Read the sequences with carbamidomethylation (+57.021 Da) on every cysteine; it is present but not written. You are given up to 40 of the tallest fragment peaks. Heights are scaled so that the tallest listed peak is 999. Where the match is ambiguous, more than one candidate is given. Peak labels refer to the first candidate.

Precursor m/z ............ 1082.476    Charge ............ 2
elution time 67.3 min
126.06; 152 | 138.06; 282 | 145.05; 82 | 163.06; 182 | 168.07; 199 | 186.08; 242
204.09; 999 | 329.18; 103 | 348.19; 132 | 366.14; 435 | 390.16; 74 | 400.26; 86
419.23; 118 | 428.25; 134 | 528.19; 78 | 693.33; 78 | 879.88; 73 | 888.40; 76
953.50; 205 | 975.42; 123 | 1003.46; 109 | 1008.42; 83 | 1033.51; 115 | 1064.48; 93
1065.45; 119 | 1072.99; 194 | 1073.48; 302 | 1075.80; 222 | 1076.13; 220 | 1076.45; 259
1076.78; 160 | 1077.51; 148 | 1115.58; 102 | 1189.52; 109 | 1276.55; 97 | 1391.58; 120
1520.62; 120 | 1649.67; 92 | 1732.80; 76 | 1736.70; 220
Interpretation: none found
Observed mass: 2162.937 Da

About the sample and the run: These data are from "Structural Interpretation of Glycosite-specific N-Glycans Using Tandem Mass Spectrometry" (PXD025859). The proteins were cleaved with trypsin. The peptide ions were fragmented by HCD; the mass spectrometer was Orbitrap Fusion Lumos.